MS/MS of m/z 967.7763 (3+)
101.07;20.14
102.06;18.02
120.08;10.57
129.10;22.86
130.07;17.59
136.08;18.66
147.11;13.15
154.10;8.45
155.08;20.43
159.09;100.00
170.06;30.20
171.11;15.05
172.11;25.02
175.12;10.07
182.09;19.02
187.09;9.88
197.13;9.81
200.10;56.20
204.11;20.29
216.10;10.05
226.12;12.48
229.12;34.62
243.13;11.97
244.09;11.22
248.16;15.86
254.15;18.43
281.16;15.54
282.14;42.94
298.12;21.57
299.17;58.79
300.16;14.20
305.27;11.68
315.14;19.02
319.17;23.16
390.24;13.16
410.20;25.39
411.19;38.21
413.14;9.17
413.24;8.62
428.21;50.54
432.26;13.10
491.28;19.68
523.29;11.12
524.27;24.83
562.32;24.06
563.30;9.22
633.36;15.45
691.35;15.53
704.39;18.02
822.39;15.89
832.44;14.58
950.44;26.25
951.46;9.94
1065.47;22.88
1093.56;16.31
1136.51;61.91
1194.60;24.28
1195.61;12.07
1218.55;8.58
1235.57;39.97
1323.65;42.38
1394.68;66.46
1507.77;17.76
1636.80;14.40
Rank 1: WQDQSGQDKYSTEIVADQMQMLGSR
Match confidence: 0.90
Mods: none
Elemental formula: C121H189N35O44S2
Monoisotopic mass: 2900.3069 Da
Precursor mass error: +0.1 ppm
Intensity explained: 32%
Backbone bonds with an ion: 11 of 24
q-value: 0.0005
Order taken from the database: W1-Q2, D3-I14, G23-S24
Assignments: [(101.07, "imm Q"), (102.06, "imm E"), (136.08, "imm Y"), (159.09, "imm W"), (175.12, "y1"), (298.12, "b2-NH3"), (315.14, "b2"), (319.17, "y3"), (413.14, "b3-NH3"), (413.24, "EIVA internal"), (432.26, "y4"), (563.30, "y5"), (691.35, "y6"), (822.39, "y7"), (950.44, "y8"), (1065.47, "y9"), (1136.51, "y10"), (1218.55, "y11-NH3"), (1235.57, "y11")]

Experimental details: Derived from Cupriavidus necator H16. Conditions of this sample: strain: Re2058/pCB113 (derived from H16); material: promoter pull-down eluate from crude protein extract; medium: mineral salts medium with canola oil and urea; treatment: promoter DNA pull-down. The proteins were cleaved with trypsin. MS/MS acquired on Q Exactive HF. The peak lists were processed by MaxQuant, which moves fragments of known charge to their 1+ m/z.